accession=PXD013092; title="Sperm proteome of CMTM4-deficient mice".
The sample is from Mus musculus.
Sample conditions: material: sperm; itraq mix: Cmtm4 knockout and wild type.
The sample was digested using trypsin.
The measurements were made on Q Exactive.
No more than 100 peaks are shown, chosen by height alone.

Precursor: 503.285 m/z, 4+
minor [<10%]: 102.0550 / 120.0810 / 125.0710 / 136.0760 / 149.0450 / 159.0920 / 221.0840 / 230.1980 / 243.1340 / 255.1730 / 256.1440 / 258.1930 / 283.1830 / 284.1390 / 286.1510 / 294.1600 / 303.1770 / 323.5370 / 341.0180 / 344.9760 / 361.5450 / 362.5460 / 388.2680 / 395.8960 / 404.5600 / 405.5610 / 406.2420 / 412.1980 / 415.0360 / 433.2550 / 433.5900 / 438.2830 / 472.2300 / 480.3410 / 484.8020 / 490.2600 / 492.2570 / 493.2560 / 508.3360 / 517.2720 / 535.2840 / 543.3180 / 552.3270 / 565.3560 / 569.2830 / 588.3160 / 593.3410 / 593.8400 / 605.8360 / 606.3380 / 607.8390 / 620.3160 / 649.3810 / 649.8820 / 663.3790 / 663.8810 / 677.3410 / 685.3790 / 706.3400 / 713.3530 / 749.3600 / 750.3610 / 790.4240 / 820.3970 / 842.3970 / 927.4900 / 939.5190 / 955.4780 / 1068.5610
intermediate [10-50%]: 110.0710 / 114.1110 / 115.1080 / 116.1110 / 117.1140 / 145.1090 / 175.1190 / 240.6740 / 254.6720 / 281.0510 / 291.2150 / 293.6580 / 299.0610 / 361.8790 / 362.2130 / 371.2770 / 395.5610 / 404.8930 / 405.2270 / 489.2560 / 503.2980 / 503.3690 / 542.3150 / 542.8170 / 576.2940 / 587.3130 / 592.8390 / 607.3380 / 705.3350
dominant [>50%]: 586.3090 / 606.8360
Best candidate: [iTRAQ4plex]-LLHGMK[iTRAQ4plex]DEIVPWQR
ID confidence: 0.99
Mods: an iTRAQ 4-plex tag on the N-terminus and an iTRAQ 4-plex tag on K6
Molecular formula: C86[13C]6H148N24[15N]2O22S
Intensity explained: 70%
Bonds covered: 12 of 13
Source protein: Palmitoyl-protein thioesterase ABHD10, mitochondrial (Abhd10, Q6PE15)
Protein positions: 234-247
Species: Mus musculus
Observed mass: 2009.111 Da
Labelled peaks: 586.3090 -> y4, 606.8360 -> b8^2+, 361.8790 -> b7^3+, 404.8930 -> b8^3+, 607.3380 -> b8^2+ 13C, 542.3150 -> b7^2+, 587.3130 -> y4 13C, 116.1110 -> tag reporter, 489.2560 -> y3, 117.1140 -> tag reporter, 405.2270 -> b8^3+ 13C, 362.2130 -> b7^3+ 13C, 115.1080 -> tag reporter, 114.1110 -> tag reporter, 293.6580 -> y4^2+, 175.1190 -> y1, 542.8170 -> b7^2+ 13C, 254.6720 -> b3^2+, 110.0710 -> immonium H, 576.2940 -> int(GMK[iTRAQ4plex]D), 145.1090 -> tag ion, 371.2770 -> b2, 569.2830 -> y4-17, 258.1930 -> b1, 303.1770 -> y2, 284.1390 -> int(PW), 607.8390 -> b8^2+ 13C2, 286.1510 -> y2-17, 405.5610 -> b8^3+ 13C2, 362.5460 -> b7^3+ 13C2, 283.1830 -> b4^2+, 685.3790 -> y5, 256.1440 -> int(PW-28), 490.2600 -> y3 13C, 663.3790 -> b9^2+, 159.0920 -> immonium W, 517.2720 -> int(K[iTRAQ4plex]DE), 508.3360 -> b3, 480.3410 -> a3, 323.5370 -> b6^3+, 543.3180 -> b7^2+ 13C2, 588.3160 -> y4 13C2, 294.1600 -> y4^2+ 13C, 472.2300 -> y3-17, 484.8020 -> b6^2+, 663.8810 -> b9^2+ 13C, 102.0550 -> immonium E, 255.1730 -> b3^2+ 13C, 412.1980 -> int(PWQ), 230.1980 -> a1, 565.3560 -> b4, 243.1340 -> int(EI)